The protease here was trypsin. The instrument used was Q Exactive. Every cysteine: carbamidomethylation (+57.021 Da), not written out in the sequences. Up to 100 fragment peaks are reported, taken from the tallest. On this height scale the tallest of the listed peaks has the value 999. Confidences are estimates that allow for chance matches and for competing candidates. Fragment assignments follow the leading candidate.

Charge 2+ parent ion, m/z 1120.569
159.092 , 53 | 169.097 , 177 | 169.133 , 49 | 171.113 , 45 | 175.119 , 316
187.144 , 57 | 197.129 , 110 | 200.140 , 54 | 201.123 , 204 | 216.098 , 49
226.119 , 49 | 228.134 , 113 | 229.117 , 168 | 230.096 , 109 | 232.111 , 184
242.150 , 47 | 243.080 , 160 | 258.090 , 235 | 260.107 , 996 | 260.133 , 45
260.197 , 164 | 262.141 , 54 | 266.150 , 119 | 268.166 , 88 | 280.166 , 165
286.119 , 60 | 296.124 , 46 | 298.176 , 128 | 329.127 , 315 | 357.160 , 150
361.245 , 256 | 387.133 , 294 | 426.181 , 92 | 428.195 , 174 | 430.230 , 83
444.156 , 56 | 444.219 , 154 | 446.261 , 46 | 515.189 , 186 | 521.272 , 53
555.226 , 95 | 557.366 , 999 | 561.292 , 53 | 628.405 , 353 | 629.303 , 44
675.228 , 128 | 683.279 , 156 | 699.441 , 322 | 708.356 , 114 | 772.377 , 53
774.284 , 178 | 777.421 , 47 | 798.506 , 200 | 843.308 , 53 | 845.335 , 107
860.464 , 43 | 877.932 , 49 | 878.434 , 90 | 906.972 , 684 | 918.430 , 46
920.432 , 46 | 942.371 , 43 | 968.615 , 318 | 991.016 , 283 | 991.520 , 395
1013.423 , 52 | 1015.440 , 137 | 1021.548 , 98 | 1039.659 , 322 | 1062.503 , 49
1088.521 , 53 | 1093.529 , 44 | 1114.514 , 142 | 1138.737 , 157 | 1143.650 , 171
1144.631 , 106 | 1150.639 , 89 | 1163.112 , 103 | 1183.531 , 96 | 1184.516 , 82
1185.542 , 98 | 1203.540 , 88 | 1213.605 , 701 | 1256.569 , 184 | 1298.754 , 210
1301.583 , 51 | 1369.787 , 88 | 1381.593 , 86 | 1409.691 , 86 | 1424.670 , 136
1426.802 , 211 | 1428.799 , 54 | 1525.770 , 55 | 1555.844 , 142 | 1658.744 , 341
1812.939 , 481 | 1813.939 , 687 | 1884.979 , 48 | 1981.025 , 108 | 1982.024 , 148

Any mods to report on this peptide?
No modification to report.

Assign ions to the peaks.
int PA	169.097
int PV-28	169.133
int VA	171.113
int PV	197.129
int VT	201.123
int VAG	228.134
int CP-28	230.096
a2	232.111
int AGL	242.150
int CP	258.090
b2	260.107
y2	260.197
int PAP	266.150
int APV	268.166
int PVT-18	280.166
int PVT	298.176
int CPA	329.127
b3	357.160
y3	361.245
int PCE	387.133
int CPAP	426.181
b4	428.195
int PCEG	444.156
int PCEGA	515.189
int PAPCE	555.226
y5	557.366
y6	628.405
y7	699.441
y8	798.506
y18^2+	906.972
y10	968.615
y20^2+	991.016
y20^2+ M+1	991.520
y11	1039.659
y13	1298.754
y14	1369.787
y15	1426.802
y16	1555.844
y18	1812.939
y18 M+1	1813.939
y20	1981.025
y20 M+1	1982.024

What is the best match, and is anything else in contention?
1. VCPAPCEGACVAGLVAAPVTIK, 99%